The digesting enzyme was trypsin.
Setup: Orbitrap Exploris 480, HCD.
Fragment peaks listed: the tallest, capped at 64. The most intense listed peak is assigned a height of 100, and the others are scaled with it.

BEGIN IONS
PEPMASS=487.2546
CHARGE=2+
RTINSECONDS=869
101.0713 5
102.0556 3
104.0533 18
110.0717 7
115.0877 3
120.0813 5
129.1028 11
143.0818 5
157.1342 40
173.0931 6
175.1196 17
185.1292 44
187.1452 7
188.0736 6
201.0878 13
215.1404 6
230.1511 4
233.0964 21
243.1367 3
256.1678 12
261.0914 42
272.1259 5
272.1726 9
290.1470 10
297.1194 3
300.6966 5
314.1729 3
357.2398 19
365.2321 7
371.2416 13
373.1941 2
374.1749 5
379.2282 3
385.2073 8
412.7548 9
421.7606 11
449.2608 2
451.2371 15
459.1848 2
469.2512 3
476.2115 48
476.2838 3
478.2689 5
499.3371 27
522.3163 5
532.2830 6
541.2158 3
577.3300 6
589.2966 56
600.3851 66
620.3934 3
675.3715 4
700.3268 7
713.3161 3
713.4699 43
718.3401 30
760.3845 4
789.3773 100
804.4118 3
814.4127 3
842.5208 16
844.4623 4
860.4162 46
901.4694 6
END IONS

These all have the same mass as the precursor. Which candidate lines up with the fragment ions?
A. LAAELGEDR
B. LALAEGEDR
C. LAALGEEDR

Answer A: LAAELGEDR.

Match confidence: 99%
Peak assignments: 102.06 immonium E, 115.09 int AA-CO, 143.08 int AA, 157.13 a2, 173.09 int AE-CO, 175.12 y1, 185.13 b2, 201.09 int AE, 215.14 int EL-CO, 243.14 int EL, 256.17 b3, 272.13 int AAE, 290.15 y2, 314.17 int AEL, 385.21 b4, 459.18 y4-NH3, 476.21 y4, 589.30 y5, 700.33 y6-H2O, 718.34 y6, 789.38 y7, 860.42 y8